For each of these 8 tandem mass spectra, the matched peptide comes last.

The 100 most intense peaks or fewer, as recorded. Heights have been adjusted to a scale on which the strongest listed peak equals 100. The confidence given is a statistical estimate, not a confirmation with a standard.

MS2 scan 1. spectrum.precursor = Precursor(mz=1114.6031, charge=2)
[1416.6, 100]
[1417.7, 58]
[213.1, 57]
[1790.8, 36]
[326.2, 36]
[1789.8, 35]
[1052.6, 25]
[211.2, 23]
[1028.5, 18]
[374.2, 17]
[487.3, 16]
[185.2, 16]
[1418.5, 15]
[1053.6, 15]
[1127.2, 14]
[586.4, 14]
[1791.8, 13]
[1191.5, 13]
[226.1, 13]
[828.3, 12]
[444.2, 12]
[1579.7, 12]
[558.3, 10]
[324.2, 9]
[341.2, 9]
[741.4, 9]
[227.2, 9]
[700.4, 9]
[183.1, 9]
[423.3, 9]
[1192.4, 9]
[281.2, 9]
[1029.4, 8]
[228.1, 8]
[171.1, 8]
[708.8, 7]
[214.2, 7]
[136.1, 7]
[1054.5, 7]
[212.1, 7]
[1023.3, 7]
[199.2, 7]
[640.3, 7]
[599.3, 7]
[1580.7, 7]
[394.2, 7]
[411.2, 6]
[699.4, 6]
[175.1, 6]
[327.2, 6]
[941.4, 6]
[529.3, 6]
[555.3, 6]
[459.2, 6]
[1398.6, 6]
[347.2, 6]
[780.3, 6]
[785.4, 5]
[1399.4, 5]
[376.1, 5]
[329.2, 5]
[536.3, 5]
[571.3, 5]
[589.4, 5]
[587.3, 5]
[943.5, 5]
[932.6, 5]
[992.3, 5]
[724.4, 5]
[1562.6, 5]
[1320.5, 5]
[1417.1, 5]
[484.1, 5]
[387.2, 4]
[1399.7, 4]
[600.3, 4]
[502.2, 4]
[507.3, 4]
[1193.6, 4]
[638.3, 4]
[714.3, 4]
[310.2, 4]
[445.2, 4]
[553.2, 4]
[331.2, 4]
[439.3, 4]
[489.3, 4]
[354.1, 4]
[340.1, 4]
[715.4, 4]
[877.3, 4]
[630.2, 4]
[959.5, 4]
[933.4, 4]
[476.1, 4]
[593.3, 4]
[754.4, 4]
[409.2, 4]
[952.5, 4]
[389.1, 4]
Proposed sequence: LVILPLYPQYSISTSGSSFR
Confidence: 99%
Assignments: y13+ (1416.6); b2+ (213.1); y16+ M+1 (1790.8); b3+ (326.2); y16+ (1789.8); y10+ (1028.5); a2+ (185.2); y11+ (1191.5); y8+ (828.3); y14+ (1579.7); y7+ (741.4); y11+ M+1 (1192.4); y10+ M+1 (1029.4); y13++ (708.8); imm Y (136.1); y6+ (640.3); y14+ M+1 (1580.7); a4+ (411.2); y1+ (175.1); y9+ (941.4); y13-H2O+ (1398.6); b5+ (536.3); y7-NH3+ (724.4); y14-NH3+ (1562.6); y5+ (553.2); b4+ (439.3); y3+ (409.2)

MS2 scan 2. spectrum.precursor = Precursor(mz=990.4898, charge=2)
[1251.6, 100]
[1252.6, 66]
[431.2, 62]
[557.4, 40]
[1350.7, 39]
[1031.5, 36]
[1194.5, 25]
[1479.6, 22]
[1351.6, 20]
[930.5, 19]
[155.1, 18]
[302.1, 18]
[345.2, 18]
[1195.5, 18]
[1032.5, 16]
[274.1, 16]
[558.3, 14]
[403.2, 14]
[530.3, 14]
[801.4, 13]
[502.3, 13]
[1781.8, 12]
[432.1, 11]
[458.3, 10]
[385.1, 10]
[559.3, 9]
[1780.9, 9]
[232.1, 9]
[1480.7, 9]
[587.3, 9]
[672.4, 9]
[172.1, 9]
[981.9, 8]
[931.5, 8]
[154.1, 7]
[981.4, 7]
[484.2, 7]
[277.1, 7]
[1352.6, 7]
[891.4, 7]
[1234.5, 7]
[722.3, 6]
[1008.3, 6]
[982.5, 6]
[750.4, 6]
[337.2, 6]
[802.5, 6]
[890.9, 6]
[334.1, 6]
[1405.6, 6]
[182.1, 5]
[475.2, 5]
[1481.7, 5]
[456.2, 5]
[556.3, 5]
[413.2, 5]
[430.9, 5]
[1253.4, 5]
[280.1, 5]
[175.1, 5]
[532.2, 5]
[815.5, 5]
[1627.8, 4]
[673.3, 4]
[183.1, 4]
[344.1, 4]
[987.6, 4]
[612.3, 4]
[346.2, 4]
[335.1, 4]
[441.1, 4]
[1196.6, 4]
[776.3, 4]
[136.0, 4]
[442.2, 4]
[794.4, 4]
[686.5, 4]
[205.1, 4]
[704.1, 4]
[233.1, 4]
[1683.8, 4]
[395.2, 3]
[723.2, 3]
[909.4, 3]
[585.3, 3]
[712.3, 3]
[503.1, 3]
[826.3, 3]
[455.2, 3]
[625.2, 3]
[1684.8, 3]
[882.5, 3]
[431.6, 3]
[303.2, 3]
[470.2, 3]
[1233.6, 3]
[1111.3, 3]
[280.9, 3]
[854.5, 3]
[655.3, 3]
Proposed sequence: QAPGFEVGYTEEDVILGR
Confidence: 99%
Assignments: y11+ (1251.6); y11+ M+1 (1252.6); y5+ (557.4); y12+ (1350.7); y9+ (1031.5); y10+ (1194.5); y13+ (1479.6); y12+ M+1 (1351.6); y8+ (930.5); y3+ (345.2); y10+ M+1 (1195.5); y5+ M+1 (558.3); y7+ (801.4); y16+ M+1 (1781.8); y4+ (458.3); y16+ (1780.9); y2+ (232.1); y13+ M+1 (1480.7); y6+ (672.4); a2+ (172.1); y8+ M+1 (931.5); precursor-H2O++ (981.4); b5-NH3+ (484.2); y11-NH3+ (1234.5); b4-NH3+ (337.2); y7+ M+1 (802.5); y16++ (890.9); b13-H2O+ (1405.6); b2-H2O+ (182.1); b3-NH3+ (280.1); y1+ (175.1); y6+ M+1 (673.3); b6-H2O+ (612.3); imm Y (136.0); y15+ (1683.8); b7-NH3+ (712.3); y15+ M+1 (1684.8); y11-H2O+ (1233.6); y6-NH3+ (655.3)

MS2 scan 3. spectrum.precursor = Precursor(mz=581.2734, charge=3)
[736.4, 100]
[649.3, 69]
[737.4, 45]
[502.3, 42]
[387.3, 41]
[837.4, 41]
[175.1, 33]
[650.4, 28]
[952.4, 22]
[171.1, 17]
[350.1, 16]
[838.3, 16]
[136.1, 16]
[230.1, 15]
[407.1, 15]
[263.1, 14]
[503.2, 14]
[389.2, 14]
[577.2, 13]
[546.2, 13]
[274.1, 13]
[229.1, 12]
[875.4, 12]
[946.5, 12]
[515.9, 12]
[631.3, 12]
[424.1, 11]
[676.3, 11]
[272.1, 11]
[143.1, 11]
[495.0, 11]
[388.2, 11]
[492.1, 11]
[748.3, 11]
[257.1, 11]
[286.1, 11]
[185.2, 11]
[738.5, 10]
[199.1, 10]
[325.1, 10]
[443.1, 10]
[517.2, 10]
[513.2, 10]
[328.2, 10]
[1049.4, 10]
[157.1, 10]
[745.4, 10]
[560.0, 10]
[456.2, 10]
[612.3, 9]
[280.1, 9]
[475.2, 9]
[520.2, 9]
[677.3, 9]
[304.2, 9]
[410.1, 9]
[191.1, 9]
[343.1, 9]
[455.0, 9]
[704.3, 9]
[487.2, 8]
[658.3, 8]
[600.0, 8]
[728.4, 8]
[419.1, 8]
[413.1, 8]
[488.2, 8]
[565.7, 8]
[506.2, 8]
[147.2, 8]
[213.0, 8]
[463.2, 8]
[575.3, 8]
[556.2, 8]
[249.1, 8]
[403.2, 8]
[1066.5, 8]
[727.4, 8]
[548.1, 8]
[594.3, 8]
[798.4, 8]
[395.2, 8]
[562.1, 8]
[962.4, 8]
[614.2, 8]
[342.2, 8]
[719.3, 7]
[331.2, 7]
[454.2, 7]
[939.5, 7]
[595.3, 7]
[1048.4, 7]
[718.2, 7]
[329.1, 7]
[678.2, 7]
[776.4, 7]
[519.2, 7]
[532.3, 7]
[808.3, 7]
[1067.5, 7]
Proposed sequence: GSM[+15.9949]DLGVNDTSFDLVR
Confidence: 99%
Assignments: y6+ (736.4); y5+ (649.3); y6+ M+1 (737.4); y4+ (502.3); y3+ (387.3); y7+ (837.4); y1+ (175.1); y5+ M+1 (650.4); y8+ (952.4); y7+ M+1 (838.3); b4+ (407.1); y4+ M+1 (503.2); b6+ (577.2); y2+ (274.1); y5-H2O+ (631.3); b7+ (676.3); y3+ M+1 (388.2); a5+ (492.1); y2-NH3+ (257.1); y1-H2O+ (157.1); b5+ (520.2); b7-H2O+ (658.3); y9+ (1066.5); y6-NH3+ (719.3)

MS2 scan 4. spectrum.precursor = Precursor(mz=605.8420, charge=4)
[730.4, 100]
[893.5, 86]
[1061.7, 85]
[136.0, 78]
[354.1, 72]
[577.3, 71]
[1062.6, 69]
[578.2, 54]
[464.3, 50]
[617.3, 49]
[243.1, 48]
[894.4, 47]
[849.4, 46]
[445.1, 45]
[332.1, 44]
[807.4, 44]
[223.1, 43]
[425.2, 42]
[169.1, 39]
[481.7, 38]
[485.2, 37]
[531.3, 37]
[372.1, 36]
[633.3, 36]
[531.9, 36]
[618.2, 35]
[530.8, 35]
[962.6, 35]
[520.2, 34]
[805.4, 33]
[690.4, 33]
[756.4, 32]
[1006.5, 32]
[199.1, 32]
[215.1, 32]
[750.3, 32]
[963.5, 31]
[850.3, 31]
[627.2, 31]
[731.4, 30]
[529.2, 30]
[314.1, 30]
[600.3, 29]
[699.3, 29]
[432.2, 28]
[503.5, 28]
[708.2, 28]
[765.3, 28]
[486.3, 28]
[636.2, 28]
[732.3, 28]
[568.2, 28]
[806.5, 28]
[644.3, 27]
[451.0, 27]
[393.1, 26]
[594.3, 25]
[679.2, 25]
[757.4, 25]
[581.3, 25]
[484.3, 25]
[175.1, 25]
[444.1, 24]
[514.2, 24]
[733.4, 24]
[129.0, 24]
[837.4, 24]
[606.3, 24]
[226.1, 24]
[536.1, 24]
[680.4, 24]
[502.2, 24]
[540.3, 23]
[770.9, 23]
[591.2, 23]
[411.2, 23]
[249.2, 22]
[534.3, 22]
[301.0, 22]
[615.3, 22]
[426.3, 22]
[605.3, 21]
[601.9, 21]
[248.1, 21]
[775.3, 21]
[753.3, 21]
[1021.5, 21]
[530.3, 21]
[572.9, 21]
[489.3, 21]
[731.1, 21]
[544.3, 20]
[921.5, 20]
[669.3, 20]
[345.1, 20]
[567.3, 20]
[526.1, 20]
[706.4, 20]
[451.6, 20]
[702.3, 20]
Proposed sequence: KHWIANVLVPAGQLYLDQGAVK
Confidence: 99%
Assignments: y7+ (730.4); y8+ (893.5); b9+ (1061.7); imm Y (136.0); b9+ M+1 (1062.6); y6+ (617.3); y8+ M+1 (894.4); b7+ (849.4); b7++ (425.2); b8++ (481.7); b9++ (531.3); b8+ (962.6); y9+ (1006.5); b6+ (750.3); b7+ M+1 (850.3); y6-NH3+ (600.3); b12++ (644.3); y1-H2O+ (129.0); y5+ (502.2); b11++ (615.3); b2-H2O+ (248.1)

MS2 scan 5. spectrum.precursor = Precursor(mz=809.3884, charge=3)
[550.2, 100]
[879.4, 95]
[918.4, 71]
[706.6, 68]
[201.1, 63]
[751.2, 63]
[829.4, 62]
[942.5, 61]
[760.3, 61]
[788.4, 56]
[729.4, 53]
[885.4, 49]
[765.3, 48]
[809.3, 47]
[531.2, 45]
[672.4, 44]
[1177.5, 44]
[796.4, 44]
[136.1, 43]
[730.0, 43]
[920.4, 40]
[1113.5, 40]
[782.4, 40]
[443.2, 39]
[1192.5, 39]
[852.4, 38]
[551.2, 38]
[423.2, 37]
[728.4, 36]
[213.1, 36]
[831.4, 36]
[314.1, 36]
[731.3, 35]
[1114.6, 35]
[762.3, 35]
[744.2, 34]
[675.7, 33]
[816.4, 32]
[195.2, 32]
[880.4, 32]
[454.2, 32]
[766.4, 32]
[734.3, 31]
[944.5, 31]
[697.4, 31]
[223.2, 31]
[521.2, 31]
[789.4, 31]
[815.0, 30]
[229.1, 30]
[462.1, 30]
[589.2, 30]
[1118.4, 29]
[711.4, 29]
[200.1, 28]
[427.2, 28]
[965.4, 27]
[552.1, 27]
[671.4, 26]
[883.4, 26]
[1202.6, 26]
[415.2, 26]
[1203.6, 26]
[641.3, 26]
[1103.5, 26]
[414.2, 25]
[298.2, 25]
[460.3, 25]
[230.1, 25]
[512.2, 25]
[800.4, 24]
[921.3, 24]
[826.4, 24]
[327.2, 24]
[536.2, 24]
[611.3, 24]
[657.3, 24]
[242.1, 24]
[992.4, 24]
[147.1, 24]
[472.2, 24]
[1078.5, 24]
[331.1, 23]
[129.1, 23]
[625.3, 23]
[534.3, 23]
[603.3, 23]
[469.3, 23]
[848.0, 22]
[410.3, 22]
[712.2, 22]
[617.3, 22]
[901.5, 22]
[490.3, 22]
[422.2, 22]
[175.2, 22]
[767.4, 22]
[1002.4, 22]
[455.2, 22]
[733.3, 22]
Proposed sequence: LQANNTYDLSEPDLTNTLM[+15.9949]TR
Confidence: 99%
Assignments: y6+ (751.2); y10+ (1177.5); imm Y (136.1); b8+ (920.4); y7+ (852.4); y3+ (423.2); b13++ (731.3); y12++ (697.4); y10++ (589.2); b4+ (427.2); y8+ (965.4); b8+ M+1 (921.3); y4+ (536.2); b2+ (242.1); b11++ or b6-NH3+ (625.3); b4-NH3+ (410.3); y1+ (175.2); b18++ (1002.4); y6-H2O+ (733.3)

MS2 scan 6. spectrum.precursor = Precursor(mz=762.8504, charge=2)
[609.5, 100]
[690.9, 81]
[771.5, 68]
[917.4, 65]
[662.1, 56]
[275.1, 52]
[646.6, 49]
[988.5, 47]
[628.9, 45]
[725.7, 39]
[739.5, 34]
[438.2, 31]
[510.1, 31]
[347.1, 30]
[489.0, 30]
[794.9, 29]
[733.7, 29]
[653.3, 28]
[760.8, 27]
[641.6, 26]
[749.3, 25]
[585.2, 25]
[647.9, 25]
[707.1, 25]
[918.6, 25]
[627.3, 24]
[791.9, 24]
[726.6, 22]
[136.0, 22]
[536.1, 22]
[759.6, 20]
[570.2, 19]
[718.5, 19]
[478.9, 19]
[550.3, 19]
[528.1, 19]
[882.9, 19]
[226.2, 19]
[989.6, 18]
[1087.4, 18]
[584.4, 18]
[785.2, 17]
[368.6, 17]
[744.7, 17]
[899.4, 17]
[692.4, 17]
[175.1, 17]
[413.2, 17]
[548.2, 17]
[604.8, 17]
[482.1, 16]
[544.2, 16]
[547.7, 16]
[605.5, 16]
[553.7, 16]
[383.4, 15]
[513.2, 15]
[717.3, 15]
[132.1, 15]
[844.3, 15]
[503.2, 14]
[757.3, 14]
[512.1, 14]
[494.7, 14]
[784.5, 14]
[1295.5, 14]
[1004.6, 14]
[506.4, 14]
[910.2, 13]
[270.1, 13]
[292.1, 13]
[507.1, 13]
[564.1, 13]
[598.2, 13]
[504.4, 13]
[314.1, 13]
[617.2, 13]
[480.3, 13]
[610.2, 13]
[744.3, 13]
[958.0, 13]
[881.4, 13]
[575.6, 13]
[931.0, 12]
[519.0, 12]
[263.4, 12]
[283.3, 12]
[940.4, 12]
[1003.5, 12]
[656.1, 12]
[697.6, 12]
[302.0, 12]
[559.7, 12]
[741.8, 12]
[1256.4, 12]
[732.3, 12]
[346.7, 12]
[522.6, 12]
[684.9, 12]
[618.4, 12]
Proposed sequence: NC[+57.0215]YVAPQGMNSVGK
Confidence: 90%
Assignments: y9+ (917.4); b2+ (275.1); y10+ (988.5); b3+ (438.2); y9+ M+1 (918.6); imm Y (136.0); y10+ M+1 (989.6); y11+ (1087.4); y7+ (692.4); b9-H2O+ (1003.5); y7++ (346.7)

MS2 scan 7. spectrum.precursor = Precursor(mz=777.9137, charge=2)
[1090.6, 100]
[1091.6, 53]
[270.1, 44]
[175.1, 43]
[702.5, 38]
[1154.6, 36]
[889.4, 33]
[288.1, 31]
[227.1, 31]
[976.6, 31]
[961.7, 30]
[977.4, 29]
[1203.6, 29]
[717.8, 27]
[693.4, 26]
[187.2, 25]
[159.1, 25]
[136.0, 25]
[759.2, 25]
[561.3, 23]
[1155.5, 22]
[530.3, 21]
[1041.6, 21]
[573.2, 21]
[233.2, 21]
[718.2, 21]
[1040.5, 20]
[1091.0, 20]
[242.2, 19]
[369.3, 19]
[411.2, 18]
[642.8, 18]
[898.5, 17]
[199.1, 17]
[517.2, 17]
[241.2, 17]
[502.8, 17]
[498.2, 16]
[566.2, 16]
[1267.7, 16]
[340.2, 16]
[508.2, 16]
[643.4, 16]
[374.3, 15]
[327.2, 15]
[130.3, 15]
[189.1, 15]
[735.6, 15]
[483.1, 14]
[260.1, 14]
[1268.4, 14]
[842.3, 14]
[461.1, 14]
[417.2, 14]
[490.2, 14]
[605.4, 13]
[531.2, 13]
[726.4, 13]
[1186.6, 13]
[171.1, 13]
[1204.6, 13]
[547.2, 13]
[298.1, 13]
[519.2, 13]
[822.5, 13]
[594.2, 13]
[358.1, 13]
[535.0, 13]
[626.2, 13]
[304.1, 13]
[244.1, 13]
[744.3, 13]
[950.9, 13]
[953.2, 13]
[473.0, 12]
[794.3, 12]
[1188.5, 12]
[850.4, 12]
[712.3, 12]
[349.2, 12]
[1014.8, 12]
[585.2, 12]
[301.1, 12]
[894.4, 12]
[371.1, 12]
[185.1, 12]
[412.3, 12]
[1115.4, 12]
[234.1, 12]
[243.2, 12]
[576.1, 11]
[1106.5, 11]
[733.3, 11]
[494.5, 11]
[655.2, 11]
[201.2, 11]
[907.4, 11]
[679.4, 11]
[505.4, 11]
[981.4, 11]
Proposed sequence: TSVINSYM[+15.9949]IILER
Confidence: 99%
Assignments: b3-H2O+ (270.1); y1+ (175.1); y9+ (1154.6); b3+ (288.1); imm Y (136.0); y9+ M+1 (1155.5); y4+ (530.3); y8+ (1040.5); b5-NH3+ (498.2); y10+ (1267.7); y5+ (643.4); b2+ (189.1); a3+ (260.1); y3+ (417.2); b2-H2O+ (171.1); y2+ (304.1); b6-NH3+ (585.2); b8-H2O+ (894.4)

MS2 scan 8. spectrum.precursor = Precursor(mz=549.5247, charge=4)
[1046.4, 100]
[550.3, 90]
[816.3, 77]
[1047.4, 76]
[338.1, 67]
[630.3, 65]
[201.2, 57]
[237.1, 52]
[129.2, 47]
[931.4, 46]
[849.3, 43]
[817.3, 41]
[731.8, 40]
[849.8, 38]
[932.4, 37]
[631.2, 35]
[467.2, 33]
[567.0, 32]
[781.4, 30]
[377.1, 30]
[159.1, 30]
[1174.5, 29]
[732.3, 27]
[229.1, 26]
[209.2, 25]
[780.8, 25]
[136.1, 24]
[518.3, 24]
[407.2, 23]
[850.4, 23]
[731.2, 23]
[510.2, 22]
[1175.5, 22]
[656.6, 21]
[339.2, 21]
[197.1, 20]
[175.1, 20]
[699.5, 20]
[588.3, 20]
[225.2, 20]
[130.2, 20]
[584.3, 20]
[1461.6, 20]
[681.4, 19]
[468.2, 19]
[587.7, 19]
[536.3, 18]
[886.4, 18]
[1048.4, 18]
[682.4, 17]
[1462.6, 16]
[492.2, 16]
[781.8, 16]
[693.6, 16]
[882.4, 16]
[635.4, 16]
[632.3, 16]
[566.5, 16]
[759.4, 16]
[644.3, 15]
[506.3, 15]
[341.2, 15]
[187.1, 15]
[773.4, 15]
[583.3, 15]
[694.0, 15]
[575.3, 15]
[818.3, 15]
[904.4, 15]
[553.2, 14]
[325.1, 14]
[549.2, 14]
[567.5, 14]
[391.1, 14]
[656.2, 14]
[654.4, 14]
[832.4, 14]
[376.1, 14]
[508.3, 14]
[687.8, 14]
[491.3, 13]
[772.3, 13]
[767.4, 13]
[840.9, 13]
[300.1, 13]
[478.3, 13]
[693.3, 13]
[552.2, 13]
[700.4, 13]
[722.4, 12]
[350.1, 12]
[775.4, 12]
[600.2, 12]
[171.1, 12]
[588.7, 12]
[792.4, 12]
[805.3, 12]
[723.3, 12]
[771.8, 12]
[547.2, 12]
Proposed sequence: VEGLVHVSSLKDDWYEYR
Confidence: 99%
Assignments: y7+ (1046.4); y5+ (816.3); y7+ M+1 (1047.4); y2+ (338.1); y4+ (630.3); a2+ (201.2); y6+ (931.4); y13++ (849.3); y5+ M+1 (817.3); y11++ (731.8); y4+ M+1 (631.2); y3+ (467.2); y13+++ or b11-NH3++ (567.0); y12++ (781.4); imm W (159.1); y8+ (1174.5); b2+ (229.1); imm Y (136.1); y8+ M+1 (1175.5); y1+ (175.1); y11+ (1461.6); b13-H2O++ (681.4); y8++ (587.7); y11+ M+1 (1462.6); b6+ (635.4); y9++ (644.3); b11++ (575.3); y10++ (687.8)

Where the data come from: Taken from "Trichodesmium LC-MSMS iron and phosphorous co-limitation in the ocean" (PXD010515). Sample: Trichodesmium erythraeum IMS101. Sample conditions: strain: IMS101. Proteins were digested with trypsin. Instrument used: Orbitrap Fusion. The fragment scans are low resolution (about ±0.5 m/z).